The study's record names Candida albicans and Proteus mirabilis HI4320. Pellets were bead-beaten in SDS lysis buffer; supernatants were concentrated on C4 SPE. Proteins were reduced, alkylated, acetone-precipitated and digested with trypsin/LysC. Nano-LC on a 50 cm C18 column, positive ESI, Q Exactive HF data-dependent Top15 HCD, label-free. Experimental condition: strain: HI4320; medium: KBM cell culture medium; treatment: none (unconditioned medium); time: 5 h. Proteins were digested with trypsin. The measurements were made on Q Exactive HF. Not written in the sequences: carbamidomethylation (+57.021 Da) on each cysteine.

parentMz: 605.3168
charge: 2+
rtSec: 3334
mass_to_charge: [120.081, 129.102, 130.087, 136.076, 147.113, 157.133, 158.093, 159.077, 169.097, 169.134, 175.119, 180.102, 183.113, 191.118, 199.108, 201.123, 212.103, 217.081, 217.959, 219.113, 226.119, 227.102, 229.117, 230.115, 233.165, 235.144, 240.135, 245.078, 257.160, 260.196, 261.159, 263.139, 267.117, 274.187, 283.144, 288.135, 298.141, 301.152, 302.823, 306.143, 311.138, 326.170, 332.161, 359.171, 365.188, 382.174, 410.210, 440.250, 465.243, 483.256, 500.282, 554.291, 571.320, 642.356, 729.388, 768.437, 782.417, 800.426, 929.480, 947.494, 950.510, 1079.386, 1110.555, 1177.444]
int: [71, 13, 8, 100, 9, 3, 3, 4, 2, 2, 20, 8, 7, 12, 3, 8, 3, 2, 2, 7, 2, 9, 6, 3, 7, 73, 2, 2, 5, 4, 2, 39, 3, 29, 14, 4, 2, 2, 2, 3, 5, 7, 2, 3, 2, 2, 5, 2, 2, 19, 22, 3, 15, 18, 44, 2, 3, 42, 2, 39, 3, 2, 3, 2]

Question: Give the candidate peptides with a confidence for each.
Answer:
  VYFASAAPEVR: 99%

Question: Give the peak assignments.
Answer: 136.076 is imm. Y; 235.144 is a2; 120.081 is imm. F; 729.388 is y7; 800.426 is y8; 263.139 is b2; 947.494 is y9; 274.187 is y2; 500.282 is y4; 175.119 is y1; 483.256 is y4-NH3; 642.356 is y6; 571.320 is y5; 283.144 is YF-CO internal; 191.118 is FA-CO internal; 227.102 is PE internal; 201.123 is EV-CO internal; 219.113 is FA internal; 326.170 is PEV internal; 229.117 is EV internal; 410.210 is b3; 311.138 is YF internal; 257.160 is y2-NH3; 159.077 is AS internal; 288.135 is FAS-H2O internal; 158.093 is y1-NH3; 230.115 is ASA internal; 782.417 is y8-H2O; 554.291 is y5-NH3; 1110.555 is y10; 212.103 is ASA-H2O internal; 199.108 is PE-CO internal; 306.143 is FAS internal; 240.135 is AAP internal; 929.480 is y9-H2O; 465.243 is y9-H2O++; 298.141 is APE internal; 382.174 is YFA internal; 169.097 is AP internal; 301.152 is ASAA internal

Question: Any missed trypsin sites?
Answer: No missed cleavages.

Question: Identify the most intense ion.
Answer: m/z: 136.076 | Ion: imm. Y | Description: the immonium ion of tyrosine

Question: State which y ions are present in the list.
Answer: y1, y2, y4, y5, y6, y7, y8, y9 and y10.

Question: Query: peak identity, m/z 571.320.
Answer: Assignment for m/z 571.320: y5, i.e. the last 5 residues (APEVR), charge 1+.